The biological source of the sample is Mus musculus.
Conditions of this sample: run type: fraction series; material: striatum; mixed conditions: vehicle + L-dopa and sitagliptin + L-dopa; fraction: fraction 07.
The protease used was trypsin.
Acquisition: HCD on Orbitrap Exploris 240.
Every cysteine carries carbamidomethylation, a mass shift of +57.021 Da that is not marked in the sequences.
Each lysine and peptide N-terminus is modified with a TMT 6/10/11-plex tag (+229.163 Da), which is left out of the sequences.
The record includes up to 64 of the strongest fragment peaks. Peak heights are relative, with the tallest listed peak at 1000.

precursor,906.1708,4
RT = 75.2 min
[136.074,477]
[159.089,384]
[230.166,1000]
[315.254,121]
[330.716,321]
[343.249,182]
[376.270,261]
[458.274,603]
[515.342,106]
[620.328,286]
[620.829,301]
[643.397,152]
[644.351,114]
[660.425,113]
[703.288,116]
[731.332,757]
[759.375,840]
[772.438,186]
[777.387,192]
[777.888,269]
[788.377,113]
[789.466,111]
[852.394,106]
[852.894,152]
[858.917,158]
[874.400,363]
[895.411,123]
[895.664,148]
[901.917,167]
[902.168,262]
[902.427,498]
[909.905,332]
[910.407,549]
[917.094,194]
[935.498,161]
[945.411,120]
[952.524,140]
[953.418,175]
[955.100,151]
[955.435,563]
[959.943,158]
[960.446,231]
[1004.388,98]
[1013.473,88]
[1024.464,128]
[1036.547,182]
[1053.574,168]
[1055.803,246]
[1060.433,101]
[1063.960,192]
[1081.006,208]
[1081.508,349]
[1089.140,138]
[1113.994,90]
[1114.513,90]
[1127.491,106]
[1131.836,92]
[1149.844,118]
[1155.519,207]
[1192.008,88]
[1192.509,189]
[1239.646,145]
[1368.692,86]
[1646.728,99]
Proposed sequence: LDWDDRTTNDLEDSYGQEWTYEQRK
Est. probability: 99%
Chemical formula: C152[13C]8H235N39[15N]2O55; Monoisotopic mass: 3620.7061 Da; Share of listed intensity explained: 82%; Bond coverage: 18 of 24; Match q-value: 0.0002; Organism: Mus musculus; Precursor neutral mass: 3620.654 Da; Order taken from the database: R6-D10, G16-Q17, Q23-R24
Fragment assignments:
- 230.17: cleaved tag
- 759.38: b4
- 731.33: b10^2
- 458.27: b2
- 910.41: b13^2 iso1
- 902.43: y12^2
- 136.07: imm Y
- 159.09: imm W
- 874.40: b5
- 1081.51: y15^2 iso1
- 909.91: b13^2
- 330.72: y3^2
- 620.83: y7^2 iso1
- 620.33: y7^2
- 777.89: y10^2 iso1
- 902.17: prec-NH3^4 iso1
- 376.27: y1
- 960.45: y13^2 iso1
- 1081.01: y15^2
- 777.39: y10^2
- 1192.51: b18^2 iso1
- 772.44: y4-NH3
- 1036.55: y6-NH3
- 343.25: b1
- 953.42: b14^2
- 1053.57: y6
- 901.92: prec-NH3^4
- 935.50: y5-NH3
- 959.94: y13^2
- 858.92: y11^2
- 852.89: b12^2 iso1
- 643.40: y3-NH3
- 955.10: y21^3
- 1239.65: y7
- 952.52: y5
- 1024.46: y14^2
- 315.25: a1
- 644.35: b3
- 660.43: y3
- 789.47: y4
- 852.39: b12^2
- 515.34: y2-NH3
- 1127.49: b17^2
- 1114.51: b7-NH3
- 1013.47: b6-NH3
- 1192.01: b18^2
- 1368.69: y8